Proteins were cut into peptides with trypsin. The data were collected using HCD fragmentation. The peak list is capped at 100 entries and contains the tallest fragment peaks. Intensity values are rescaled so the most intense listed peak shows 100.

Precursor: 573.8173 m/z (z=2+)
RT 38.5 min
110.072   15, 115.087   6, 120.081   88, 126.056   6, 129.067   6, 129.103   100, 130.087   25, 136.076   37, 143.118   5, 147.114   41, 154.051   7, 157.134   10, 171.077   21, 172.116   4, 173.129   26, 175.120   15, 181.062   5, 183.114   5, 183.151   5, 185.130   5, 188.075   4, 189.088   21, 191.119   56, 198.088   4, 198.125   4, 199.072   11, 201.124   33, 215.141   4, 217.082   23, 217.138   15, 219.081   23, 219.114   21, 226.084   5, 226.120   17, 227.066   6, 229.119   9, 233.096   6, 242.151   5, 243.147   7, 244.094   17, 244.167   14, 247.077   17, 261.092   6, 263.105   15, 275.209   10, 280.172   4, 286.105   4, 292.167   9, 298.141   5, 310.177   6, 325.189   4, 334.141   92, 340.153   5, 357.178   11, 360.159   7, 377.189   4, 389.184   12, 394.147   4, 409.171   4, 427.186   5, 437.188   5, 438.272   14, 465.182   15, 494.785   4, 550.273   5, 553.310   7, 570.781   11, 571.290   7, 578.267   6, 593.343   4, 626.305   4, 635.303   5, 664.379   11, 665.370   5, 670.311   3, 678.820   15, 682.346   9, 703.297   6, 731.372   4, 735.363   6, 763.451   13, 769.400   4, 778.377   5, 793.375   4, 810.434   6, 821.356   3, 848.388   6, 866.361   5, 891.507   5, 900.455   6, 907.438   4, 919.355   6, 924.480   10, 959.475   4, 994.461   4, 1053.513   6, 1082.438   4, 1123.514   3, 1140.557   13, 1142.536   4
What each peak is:
y1+ +R: 175.120
y5+: 593.343
y6+ +A: 664.379
y7+ +V: 763.451
y8+ +Q: 891.507
y9++ +P: 494.785
imm. F: 120.081
Candidates:
* SAPQVAIFSAR: good
Calculated monoisotopic mass: 1145.6193 Da; Precursor error: +0.6 ppm; Cleavages seen: 6 of 10; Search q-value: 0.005; Measured neutral mass: 1145.620 Da; Order taken from the database: S1-A2, I7-A10